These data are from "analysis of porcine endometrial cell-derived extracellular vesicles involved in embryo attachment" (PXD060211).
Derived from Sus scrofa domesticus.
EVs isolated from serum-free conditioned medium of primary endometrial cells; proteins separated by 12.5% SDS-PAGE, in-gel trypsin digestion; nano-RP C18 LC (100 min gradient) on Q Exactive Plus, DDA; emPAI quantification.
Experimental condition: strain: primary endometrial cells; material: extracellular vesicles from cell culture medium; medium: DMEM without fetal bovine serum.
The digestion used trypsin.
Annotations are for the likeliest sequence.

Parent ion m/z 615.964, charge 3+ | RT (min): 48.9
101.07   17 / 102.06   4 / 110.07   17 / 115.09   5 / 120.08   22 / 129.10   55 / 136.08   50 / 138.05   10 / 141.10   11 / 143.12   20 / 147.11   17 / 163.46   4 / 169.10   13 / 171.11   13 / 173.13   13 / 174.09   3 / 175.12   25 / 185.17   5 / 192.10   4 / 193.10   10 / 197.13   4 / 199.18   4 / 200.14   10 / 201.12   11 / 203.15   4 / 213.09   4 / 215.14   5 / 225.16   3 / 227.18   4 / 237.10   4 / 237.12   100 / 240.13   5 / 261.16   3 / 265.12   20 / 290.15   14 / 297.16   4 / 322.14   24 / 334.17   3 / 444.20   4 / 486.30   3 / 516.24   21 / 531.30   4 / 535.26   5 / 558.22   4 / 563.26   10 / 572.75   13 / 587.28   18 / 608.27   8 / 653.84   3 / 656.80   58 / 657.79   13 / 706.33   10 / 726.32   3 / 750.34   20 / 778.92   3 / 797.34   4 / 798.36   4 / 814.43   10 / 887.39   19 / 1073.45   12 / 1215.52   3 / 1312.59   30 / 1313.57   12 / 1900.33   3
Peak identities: 175.12 y1+ +R, 290.15 y2+ +D, 516.24 y4+ +PE, 587.28 y5+ +A, 750.34 y6+ +Y, 887.39 y7+ +H, 444.20 y7++, 1073.45 y9+ +GE, 572.75 y10++ +A, 1215.52 y11+ +A, 608.27 y11++, 1312.59 y12+ +P, 656.80 y12++, 706.33 y13++ +V, 265.12 b2+ +TY, 322.14 b3+ +G, 237.12 a2+, 141.10 int(PA-CO), 143.12 int(GL-CO), 169.10 int(PA), 171.11 int(GL), 197.13 int(VP), 240.13 int(PAA), 297.16 int(PAAG), 334.17 int(YGL), 563.26 int(PAAGEH), 102.06 immonium E, 110.07 immonium H, 136.08 immonium Y
Match: TYGLVPAAGEHYAPEDR
ID confidence: very strong, 99%
Modifications: none
Chemical formula: C82H120N22O27
Explained intensity: 66%
Protein: Melanotransferrin (MELTF, A0A8D1ED81)
Taxon: Sus scrofa
Measured neutral mass: 1844.870 Da